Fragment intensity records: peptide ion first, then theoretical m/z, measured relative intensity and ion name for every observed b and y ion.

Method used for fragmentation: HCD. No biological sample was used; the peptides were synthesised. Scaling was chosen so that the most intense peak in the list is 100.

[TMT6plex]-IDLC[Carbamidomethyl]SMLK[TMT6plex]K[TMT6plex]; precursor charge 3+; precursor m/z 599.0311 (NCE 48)
	343.254 <30%> (b1)
	367.270 <4%> (y2^2+)
	376.276 <61%> (y1)
	423.812 <5%> (y3^2+)
	458.281 <100%> (b2)
	571.365 <25%> (b3)
	612.864 <5%> (y6^2+)
	669.406 <8%> (y7^2+)
	726.920 <3%> (y8^2+)
	731.396 <19%> (b4)
	733.534 <10%> (y2)
	818.428 <17%> (b5)
	846.618 <8%> (y3)
	949.468 <11%> (b6)
	1062.552 <4%> (b7)
	1064.690 <4%> (y5)

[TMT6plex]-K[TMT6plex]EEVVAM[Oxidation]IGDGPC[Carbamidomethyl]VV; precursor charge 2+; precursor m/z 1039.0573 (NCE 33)
	217.155 <2%> (y2)
	377.185 <6%> (y3)
	474.238 <33%> (y4)
	531.260 <12%> (y5)
	587.428 <15%> (b1)
	631.365 <78%> (b7^2+)
	646.286 <3%> (y6)
	687.907 <32%> (b8^2+)
	703.308 <10%> (y7)
	716.418 <21%> (b9^2+)
	773.931 <100%> (b10^2+)
	802.442 <52%> (b11^2+)
	816.392 <6%> (y8)
	845.513 <28%> (b3)
	850.968 <6%> (b12^2+)
	930.984 <25%> (b13^2+)
	944.582 <40%> (b4)
	963.427 <2%> (y9)
	980.518 <10%> (b14^2+)
	1034.464 <2%> (y10)
	1043.650 <51%> (b5)
	1114.687 <45%> (b6)
	1261.723 <27%> (b7)
	1374.807 <14%> (b8)
	1431.828 <6%> (b9)
	1546.855 <10%> (b10)
	1603.877 <6%> (b11)

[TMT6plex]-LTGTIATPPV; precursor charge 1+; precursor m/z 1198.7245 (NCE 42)
	215.139 <55%> (y2)
	312.192 <23%> (y3)
	343.254 <56%> (b1)
	444.302 <26%> (b2)
	501.323 <42%> (b3)
	602.371 <100%> (b4)
	715.455 <34%> (b5)
	786.492 <18%> (b6)
	887.540 <1%> (b7)

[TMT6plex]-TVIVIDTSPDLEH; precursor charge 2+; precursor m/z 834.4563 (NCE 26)
	156.077 <100%> (y1)
	285.119 <29%> (y2)
	331.218 <8%> (b1)
	398.203 <18%> (y3)
	430.286 <13%> (b2)
	513.230 <2%> (y4)
	543.370 <19%> (b3)
	610.283 <34%> (y5)
	642.439 <23%> (b4)
	697.315 <6%> (y6)
	755.523 <20%> (b5)
	798.363 <22%> (y7)
	870.550 <35%> (b6)
	913.390 <6%> (y8)
	971.597 <12%> (b7)
	1026.474 <5%> (y9)
	1058.630 <26%> (b8)
	1125.542 <4%> (y10)
	1238.626 <3%> (y11)
	1270.709 <12%> (b10)
	1337.695 <2%> (y12)
	1383.793 <9%> (b11)
	1512.836 <25%> (b12)

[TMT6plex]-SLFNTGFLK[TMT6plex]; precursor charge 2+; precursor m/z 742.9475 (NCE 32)
	317.202 <73%> (b1)
	376.276 <100%> (y1)
	430.286 <82%> (b2)
	489.360 <42%> (y2)
	577.355 <55%> (b3)
	636.428 <21%> (y3)
	691.398 <42%> (b4)
	693.450 <61%> (y4)
	792.445 <31%> (b5)
	794.497 <46%> (y5)
	849.467 <22%> (b6)
	908.540 <51%> (y6)
	996.535 <36%> (b7)
	1055.609 <48%> (y7)
	1109.619 <28%> (b8)
	1168.693 <24%> (y8)

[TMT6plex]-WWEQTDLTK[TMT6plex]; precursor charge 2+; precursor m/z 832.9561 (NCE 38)
	376.276 <59%> (y1)
	416.250 <100%> (b1)
	477.323 <43%> (y2)
	590.407 <72%> (y3)
	602.329 <29%> (b2)
	705.434 <21%> (y4)
	731.371 <36%> (b3)
	806.482 <23%> (y5)
	859.430 <20%> (b4)
	934.541 <17%> (y6)
	960.478 <8%> (b5)
	1063.583 <19%> (y7)
	1075.505 <41%> (b6)
	1188.589 <11%> (b7)
	1249.663 <25%> (y8)
	1289.636 <4%> (b8)